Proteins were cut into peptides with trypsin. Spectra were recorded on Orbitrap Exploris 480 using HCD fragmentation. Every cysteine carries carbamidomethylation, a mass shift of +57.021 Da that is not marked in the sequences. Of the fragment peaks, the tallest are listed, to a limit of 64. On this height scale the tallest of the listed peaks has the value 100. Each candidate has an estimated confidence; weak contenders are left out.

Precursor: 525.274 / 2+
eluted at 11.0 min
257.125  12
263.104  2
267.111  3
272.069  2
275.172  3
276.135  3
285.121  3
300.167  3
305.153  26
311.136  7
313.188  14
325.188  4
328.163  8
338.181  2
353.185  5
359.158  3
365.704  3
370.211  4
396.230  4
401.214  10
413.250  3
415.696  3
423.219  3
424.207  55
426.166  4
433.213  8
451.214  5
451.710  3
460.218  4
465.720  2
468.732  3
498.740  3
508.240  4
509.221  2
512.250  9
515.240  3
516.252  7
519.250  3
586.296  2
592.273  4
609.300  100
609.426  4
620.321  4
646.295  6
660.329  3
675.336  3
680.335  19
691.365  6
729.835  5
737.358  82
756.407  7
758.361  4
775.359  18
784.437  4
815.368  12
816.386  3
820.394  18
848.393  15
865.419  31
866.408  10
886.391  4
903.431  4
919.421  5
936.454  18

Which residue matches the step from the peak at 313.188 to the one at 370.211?
The observed gap, 57.023, agrees with the residue mass of glycine (G), 57.021.

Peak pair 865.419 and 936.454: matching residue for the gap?
Gap of 71.035 observed, consistent with residue mass 71.037 for alanine (A).

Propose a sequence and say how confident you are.
IAQGAPSSYR (almost certain, 99%)

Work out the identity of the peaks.
609.300 [y5] | 737.358 [y7] | 424.207 [y8-H2O++] | 865.419 [y8] | 305.153 [y5++] | 680.335 [y6] | 936.454 [y9] | 848.393 [y8-NH3] | 313.188 [b3] | 257.125 [internal-AQG] | 512.250 [y4] | 433.213 [y8++] | 328.163 [internal-AQGA] | 353.185 [b4-NH3] | 919.421 [y9-NH3] | 592.273 [y5-NH3] | 460.218 [y9-NH3++] | 370.211 [b4] | 468.732 [y9++] | 338.181 [y2]